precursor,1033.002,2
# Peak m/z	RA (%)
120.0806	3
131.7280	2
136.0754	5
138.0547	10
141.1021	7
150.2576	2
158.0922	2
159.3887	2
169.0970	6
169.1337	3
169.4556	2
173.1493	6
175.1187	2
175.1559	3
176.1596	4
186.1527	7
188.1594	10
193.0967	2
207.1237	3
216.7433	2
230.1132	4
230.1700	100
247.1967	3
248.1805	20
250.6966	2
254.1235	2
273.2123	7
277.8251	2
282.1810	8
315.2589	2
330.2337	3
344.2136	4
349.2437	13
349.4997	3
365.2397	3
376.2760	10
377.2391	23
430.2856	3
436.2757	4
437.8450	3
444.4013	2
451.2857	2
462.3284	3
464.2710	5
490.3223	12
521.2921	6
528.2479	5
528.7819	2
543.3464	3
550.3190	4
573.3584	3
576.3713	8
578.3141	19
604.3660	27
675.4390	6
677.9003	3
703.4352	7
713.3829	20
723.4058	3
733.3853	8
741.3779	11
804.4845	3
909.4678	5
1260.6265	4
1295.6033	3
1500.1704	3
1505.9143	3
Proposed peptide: [TMT6plex]-FSGGYPALM[Oxidation]DC[Carbamidomethyl]MNK[TMT6plex] (70%) or [TMT6plex]-FSGGYPALMDC[Carbamidomethyl]M[Oxidation]NK[TMT6plex] (30%)
Same sequence; the site is what is uncertain.
Protein: Nipsnap homolog 1 (Nipsnap1, A0A8I6ALY8)
Interpreted peaks, assuming the first:
120.0806,immonium F
136.0754,immonium Y
230.1700,cleaved tag
282.1810,int. PAL
349.2437,a1+
376.2760,y1+
377.2391,b1+
436.2757,a2+
464.2710,b2+
490.3223,y2+
521.2921,b3+
550.3190,a4+
578.3141,b4+
713.3829,a5+
741.3779,b5+
909.4678,b7+
1260.6265,y9-CH4SO+

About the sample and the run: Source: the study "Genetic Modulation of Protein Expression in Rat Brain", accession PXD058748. The specimen is from Rattus norvegicus. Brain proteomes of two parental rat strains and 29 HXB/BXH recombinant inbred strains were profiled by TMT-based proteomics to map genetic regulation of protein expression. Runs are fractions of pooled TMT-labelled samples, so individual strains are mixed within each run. Conditions of this sample: material: whole brain. The proteins were cleaved with trypsin. Fragmentation: HCD; instrument: Orbitrap Fusion.